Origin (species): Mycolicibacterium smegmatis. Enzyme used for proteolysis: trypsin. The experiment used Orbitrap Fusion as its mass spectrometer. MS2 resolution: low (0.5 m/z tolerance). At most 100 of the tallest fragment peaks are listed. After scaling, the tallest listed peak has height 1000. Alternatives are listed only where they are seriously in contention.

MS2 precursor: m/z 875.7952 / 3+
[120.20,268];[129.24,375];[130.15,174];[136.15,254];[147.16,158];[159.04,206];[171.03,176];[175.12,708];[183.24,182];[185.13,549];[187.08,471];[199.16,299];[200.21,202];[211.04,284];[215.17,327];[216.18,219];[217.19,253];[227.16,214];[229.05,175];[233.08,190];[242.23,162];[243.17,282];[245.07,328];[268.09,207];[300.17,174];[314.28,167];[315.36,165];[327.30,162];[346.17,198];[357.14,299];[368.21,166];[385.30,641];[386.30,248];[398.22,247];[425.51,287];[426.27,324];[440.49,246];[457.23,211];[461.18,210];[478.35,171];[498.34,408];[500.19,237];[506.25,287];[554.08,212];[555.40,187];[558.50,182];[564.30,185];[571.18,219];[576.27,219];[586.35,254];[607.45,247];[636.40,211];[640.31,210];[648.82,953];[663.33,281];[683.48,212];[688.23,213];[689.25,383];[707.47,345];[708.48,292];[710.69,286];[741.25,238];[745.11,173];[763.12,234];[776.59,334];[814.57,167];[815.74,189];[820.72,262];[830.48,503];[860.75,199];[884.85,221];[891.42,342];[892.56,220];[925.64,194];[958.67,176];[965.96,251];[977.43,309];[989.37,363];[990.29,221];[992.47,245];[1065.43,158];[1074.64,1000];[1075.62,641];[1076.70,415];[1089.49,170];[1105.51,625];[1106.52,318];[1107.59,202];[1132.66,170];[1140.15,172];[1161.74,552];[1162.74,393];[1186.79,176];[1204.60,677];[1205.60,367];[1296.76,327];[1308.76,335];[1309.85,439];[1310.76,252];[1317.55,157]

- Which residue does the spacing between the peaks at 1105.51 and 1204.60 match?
  Taking the difference yields 99.09, in agreement with valine (V), residue mass 99.07.

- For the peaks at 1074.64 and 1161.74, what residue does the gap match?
  Gap 87.10: serine (S), residue mass 87.03.

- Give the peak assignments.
  y1 175.12; y3 385.30; y4 498.34; y6 683.48; y7 830.48; y8 977.43; y9 1074.64; y10 1161.74; y11 1308.76; y16(2+) 925.64; b4 478.35; b5(2+) 268.09; b7 663.33; b9 891.42; b11 1105.51; b12 1204.60; b15(2+) 776.59; y3-NH3 368.21; b2-NH3 199.16; b4-NH3 461.18; a6 564.30; imm. F 120.20; b9 iso1 892.56; y9 iso1 1075.62; b11 iso1 1106.52; y10 iso1 1162.74

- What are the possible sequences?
  1. KSDFGGALDVDVIFSPFFNALPIR | 0.99

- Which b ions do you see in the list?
  b4, b5, b7, b9, b11, b12 and b15.

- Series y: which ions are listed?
  y1, y3, y4, y6, y7, y8, y9, y10, y11 and y16.

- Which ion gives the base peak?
  m/z 1074.64 is labelled y9, which refers to the last 9 residues (PFFNALPIR), charge 1+.

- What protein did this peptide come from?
  Glycolipid-binding domain-containing protein (MSMEI_6164, I7FUL5), residues 109 to 132 (other genes whose proteins hold it: 1).